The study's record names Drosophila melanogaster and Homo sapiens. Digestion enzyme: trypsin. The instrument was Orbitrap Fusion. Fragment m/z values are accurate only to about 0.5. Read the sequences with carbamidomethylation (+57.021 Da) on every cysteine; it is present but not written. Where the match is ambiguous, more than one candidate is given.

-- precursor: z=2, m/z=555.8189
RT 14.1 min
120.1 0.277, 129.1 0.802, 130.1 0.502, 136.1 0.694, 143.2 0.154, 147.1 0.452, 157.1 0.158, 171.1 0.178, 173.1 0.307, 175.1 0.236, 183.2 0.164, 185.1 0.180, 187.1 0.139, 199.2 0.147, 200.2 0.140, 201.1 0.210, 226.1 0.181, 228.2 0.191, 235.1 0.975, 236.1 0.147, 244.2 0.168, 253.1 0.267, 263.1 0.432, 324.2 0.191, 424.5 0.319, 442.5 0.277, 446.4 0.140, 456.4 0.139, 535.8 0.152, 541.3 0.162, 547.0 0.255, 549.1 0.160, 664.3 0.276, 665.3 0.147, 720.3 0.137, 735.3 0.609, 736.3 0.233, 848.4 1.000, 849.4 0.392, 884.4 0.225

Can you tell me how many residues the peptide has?
A total of 9 residues.

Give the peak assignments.
147.1 (y1 +K), 664.3 (y5), 735.3 (y6 +A), 848.4 (y7 +I), 263.1 (b2 +YV), 129.1 (y1-H2O), 235.1 (a2), 547.0 (prec-H2O 2+), 665.3 (y5 isotope), 736.3 (y6 isotope), 849.4 (y7 isotope)

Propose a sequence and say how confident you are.
YVIAYRPTK
ID confidence: high

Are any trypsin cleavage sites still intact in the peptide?
The peptide contains none.

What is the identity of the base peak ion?
The signal at m/z 848.4 is annotated y7: the last 7 residues (IAYRPTK), charge 1+.